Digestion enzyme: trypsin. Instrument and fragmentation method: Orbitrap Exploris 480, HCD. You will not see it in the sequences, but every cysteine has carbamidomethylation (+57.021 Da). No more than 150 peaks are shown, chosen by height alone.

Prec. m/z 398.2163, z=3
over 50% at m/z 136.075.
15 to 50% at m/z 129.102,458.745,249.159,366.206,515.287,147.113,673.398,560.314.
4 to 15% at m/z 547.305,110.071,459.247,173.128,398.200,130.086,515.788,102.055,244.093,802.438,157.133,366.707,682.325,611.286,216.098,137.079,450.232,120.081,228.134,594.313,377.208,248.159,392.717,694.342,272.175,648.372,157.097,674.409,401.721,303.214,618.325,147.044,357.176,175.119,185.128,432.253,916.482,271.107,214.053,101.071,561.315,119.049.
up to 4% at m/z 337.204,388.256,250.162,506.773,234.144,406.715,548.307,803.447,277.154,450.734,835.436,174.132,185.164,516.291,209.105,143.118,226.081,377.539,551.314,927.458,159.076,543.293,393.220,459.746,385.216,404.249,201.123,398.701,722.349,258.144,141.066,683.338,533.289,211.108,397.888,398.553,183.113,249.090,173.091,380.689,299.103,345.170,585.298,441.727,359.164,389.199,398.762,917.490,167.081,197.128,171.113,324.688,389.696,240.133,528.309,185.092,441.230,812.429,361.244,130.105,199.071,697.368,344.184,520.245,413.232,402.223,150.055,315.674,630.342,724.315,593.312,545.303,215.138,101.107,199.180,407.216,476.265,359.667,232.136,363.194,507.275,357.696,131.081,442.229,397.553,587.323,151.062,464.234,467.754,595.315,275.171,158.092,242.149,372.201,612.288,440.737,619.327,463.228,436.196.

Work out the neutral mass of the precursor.
1191.627 Da = 3 × (m/z − 1.00728).

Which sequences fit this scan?
YLNELQERK
Reliability: confident, 99%

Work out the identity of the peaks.
y1 147.11, y2 303.21, y3 432.25, y4 560.31, y5 673.40, y5++ 337.20, y6 802.44, y6++ 401.72, y7 916.48, y7++ 458.75, y8++ 515.29, b2 277.15, y1-H2O 129.10, y1-NH3 130.09, y4-NH3 543.29, y6-H2O++ 392.72, y7-NH3++ 450.23, y8-NH3++ 506.77, a2 249.16, internal-NE-CO 216.10, internal-NE-H2O 226.08, internal-LN 228.13, internal-LQ 242.15, internal-NE 244.09, internal-LNE 357.18, Q immonium 101.07, K immonium 101.11, E immonium 102.06, Y immonium 136.08, y1-H2O isotope 130.11, Y immonium isotope 137.08, a2 isotope 250.16, y6-H2O++ isotope 393.22, y6++ isotope 402.22, y7-NH3++ isotope 450.73, y7++ isotope 459.25, y7++ 2nd isotope 459.75, y8-NH3++ isotope 507.28, y8++ isotope 515.79, y8++ 2nd isotope 516.29, y4 isotope 561.32, y6 isotope 803.45, y7 isotope 917.49